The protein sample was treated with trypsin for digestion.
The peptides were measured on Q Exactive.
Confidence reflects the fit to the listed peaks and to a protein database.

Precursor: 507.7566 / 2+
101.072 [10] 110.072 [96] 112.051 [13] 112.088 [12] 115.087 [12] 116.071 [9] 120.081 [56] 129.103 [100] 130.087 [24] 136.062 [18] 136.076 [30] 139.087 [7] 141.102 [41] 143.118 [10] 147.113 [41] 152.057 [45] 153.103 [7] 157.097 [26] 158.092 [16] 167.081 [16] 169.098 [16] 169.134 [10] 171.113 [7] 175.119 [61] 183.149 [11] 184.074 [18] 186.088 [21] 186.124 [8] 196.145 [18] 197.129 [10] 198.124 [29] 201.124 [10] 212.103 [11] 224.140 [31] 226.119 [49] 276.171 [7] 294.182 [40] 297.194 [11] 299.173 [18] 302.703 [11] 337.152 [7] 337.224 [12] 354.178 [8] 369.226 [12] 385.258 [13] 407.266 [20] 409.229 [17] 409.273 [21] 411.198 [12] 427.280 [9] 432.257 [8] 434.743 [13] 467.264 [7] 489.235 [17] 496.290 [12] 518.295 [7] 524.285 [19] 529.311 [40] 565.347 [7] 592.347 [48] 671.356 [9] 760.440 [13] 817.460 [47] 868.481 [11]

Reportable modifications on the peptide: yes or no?
Modified: yes (phosphorylation on S3).

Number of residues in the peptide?
9 amino acid residues.

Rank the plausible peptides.
* VGS[+79.9663]VGQLFK | 0.99

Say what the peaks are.
101.072 (imm(Q)); 120.081 (imm(F)); 129.103 (a2); 130.087 (y1-NH3); 139.087 (b2-H2O); 147.113 (y1); 157.097 (b2); 226.119 (b3-H3PO4); 276.171 (y2-H2O); 294.182 (y2); 299.173 (internal GQL); 407.266 (y3); 409.229 (y8-H3PO4^2+); 518.295 (y4-NH3); 592.347 (y5); 760.440 (y7-H3PO4); 817.460 (y8-H3PO4)

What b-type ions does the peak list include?
b2.

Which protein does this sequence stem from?
U4/U6 snRNA-associated-splicing factor PRP24 (NCU09048, Q7S1V1), residues 978 to 986.